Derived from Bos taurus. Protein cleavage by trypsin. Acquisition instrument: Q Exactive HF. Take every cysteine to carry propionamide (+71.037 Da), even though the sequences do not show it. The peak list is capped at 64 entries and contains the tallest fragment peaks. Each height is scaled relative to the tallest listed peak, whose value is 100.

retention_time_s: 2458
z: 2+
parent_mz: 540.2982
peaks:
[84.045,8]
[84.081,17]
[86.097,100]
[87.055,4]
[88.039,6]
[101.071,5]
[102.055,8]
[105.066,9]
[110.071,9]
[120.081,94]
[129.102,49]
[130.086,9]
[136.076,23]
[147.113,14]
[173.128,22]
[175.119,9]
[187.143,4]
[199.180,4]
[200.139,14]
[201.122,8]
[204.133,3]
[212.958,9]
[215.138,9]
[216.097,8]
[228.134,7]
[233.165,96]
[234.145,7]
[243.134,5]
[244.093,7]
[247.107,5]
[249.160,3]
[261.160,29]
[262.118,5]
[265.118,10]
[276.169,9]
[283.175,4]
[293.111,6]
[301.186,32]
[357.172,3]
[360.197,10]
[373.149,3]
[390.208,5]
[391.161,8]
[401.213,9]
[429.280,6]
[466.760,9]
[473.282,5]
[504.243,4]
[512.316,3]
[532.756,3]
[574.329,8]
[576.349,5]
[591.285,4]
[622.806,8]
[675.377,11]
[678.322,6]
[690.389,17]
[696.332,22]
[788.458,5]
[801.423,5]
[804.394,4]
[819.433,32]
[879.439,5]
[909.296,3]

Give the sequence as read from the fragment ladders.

For the precursor at m/z 540.2982 in charge state 2+, the neutral mass is 1078.582 Da.

Beginning at water plus a proton (19.018), read the y ions from the C-terminus:
y1 147.113: +128.095 = K
y2 204.133: +57.020 = G
y3 301.186: +97.053 = P
y4 429.280: +128.094 = K
y5 576.349: +147.069 = F
y6 690.389: +114.040 = N
y7 819.433: +129.044 = E
Whole peptide (MH+) minus the last y ion: 260.16 = a mass that would fit F + L/I

The b ions, taken from the N-terminus, build up from a proton (1.007):
b2 261.160: +260.153 = a mass that would fit F + L/I
b4 504.243: +243.083 = a mass that would fit D + Q, or E + N, or G + W

Sequence with mass gaps: <gap 260.153>ENFKPGK.

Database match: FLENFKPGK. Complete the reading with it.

- FL: calculated 260.152, observed 260.153
Whole peptide: calculated 1078.581 Da, measured 1078.582.

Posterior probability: 99%
Identified fragments: E-18 immonium (84.045) | K-17 immonium (84.081) | L/I immonium (86.097) | N immonium (87.055) | E immonium (102.055) | F immonium (120.081) | y1-18 (129.102) | y1-17 (130.086) | y1 (147.113) | y2 (204.133) | int(LE-28) (215.138) | int(EN-28) (216.097) | a2 (233.165) | int(LE) (243.134) | int(EN) (244.093) | b2 (261.160) | int(NF) (262.118) | int(FK) (276.169) | y3-18 (283.175) | y3 (301.186) | int(ENF-18) (373.149) | int(ENF) (391.161) | y7-18^2 (401.213) | y4 (429.280) | y8^2 (466.760) | b4 (504.243) | y5 (576.349) | y6 (690.389) | y7-18 (801.423) | y7 (819.433)